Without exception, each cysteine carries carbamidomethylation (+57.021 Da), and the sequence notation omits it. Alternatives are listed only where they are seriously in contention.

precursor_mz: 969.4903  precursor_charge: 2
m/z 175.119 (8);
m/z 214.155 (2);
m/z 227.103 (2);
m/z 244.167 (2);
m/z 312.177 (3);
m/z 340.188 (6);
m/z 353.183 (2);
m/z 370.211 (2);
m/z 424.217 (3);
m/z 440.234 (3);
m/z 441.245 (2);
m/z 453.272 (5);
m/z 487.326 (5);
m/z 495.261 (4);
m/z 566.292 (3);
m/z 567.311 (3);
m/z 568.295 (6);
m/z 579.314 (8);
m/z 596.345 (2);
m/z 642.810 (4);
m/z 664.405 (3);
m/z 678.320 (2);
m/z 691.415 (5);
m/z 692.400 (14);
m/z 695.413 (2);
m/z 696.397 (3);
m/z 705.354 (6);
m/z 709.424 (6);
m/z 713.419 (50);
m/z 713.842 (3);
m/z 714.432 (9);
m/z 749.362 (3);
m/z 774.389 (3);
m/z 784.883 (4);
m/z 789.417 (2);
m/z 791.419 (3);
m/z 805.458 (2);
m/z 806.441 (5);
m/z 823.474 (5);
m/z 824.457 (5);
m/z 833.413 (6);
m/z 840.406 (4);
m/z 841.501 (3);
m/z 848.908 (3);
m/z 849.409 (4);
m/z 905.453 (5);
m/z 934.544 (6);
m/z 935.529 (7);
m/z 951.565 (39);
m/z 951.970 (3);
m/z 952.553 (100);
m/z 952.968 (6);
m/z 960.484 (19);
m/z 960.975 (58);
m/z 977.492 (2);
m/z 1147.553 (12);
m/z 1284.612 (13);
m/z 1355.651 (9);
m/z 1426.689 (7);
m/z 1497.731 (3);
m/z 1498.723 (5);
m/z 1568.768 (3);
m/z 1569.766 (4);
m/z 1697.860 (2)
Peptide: QLQAAAAHWQQHQQHR
Probability: 0.99
Not ruled out: none
Modified residues: none
Calculated monoisotopic mass: 1936.9517 Da
Error: +7.4 ppm
Bond coverage: 15 of 15
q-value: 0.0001
Stretches of unproven order: none
Labelled peaks: y(1) at 175.119; a(2) at 214.155; y(2) at 312.177; b(3)-NH3 at 353.183; b(3) at 370.211; b(4)-NH3 at 424.217; y(3) at 440.234; b(4) at 441.245; b(5)-NH3 at 495.261; b(6)-NH3 at 566.292; y(4) at 568.295; y(9)++ at 642.810; y(10)++ at 678.320; y(5) at 705.354; y(11)++ at 713.842; y(12)++ at 749.362; b(8)-NH3 at 774.389; y(13)++ at 784.883; b(8) at 791.419; y(6) at 833.413; y(14)-NH3++ at 840.406; y(14)++ at 848.908; y(14)++ isotope at 849.409; y(15)++ at 905.453; precursor-H2O++ at 960.484; precursor-NH3++ at 960.975; b(9) at 977.492; y(8) at 1147.553; y(9) at 1284.612; y(10) at 1355.651; y(11) at 1426.689; y(12) at 1497.731; b(13) at 1498.723; y(13) at 1568.768; y(13) isotope at 1569.766

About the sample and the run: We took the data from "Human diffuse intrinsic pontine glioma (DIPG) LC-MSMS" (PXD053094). Derived from Homo sapiens. Sample details: material: anti-Flag immunoprecipitate from whole-cell lysate; extract: Flag affinity pull-down, SDS-PAGE gel bands. The protease used was trypsin. Measured on Q Exactive HF (HCD).